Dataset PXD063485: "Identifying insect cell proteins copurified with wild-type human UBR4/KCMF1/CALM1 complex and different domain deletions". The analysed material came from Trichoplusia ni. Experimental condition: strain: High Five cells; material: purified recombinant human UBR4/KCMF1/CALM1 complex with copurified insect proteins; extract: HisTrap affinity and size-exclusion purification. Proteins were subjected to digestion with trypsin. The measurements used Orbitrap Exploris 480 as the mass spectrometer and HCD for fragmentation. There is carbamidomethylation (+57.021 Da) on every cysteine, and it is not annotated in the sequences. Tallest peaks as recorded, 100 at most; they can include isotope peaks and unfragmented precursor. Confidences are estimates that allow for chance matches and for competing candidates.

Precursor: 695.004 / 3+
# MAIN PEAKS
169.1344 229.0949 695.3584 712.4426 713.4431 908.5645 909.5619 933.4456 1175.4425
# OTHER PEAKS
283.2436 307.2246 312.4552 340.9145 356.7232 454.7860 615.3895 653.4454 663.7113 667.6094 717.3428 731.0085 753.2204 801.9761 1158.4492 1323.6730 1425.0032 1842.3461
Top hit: NNEDDKENSEPVPNIQIK
Assignment confidence: 0.60
Also possible: another sequence or form (confidence 0.40)
Peak assignments:
* 229.0949 = b2
* 356.7232 = y6²⁺
* 454.7860 = y8²⁺
* 615.3895 = y5
* 712.4426 = y6
* 713.4431 = y6 M+1
* 908.5645 = y8
* 909.5619 = y8 M+1